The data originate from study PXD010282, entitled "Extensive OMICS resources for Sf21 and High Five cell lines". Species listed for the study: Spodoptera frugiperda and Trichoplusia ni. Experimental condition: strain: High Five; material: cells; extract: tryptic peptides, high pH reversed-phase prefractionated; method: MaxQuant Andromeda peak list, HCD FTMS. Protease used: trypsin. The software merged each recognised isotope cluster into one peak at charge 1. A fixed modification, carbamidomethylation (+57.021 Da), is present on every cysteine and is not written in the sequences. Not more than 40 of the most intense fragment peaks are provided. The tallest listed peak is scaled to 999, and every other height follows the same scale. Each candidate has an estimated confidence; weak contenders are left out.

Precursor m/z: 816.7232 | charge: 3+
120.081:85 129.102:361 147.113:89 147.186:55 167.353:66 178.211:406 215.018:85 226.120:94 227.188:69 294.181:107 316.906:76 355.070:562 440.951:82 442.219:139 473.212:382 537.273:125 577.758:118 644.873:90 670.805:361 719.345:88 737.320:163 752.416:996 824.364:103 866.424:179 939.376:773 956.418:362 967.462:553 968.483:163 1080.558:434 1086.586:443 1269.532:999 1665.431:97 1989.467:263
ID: RSNDYTSDKSDVITLTDENFK, 99%
Mods: none; Elemental formula: C103H162N28O41; Theoretical neutral mass: 2447.1452 Da; Mass error: +1.0 ppm; Intensity explained: 50%; Bonds covered: 12 of 20; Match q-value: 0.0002; From protein: protein disulfide-isomerase (LOC113496778, A0A7E5VUT9); Protein positions: 140-160; Order taken from the database: R1-D4, Y5-T6, K9-S10, L15-D17, E18-N19
Annotated peaks: imm(F) = 120.081 | y1-H2O = 129.102 | y1 = 147.113 | y2 = 294.181 | b4 = 473.212 | y4 = 537.273 | b10^2 = 577.758 | b6 = 737.320 | b7 = 824.364 | y7 = 866.424 | b8 = 939.376 | y8 = 967.462 | y9 = 1080.558 | b11 = 1269.532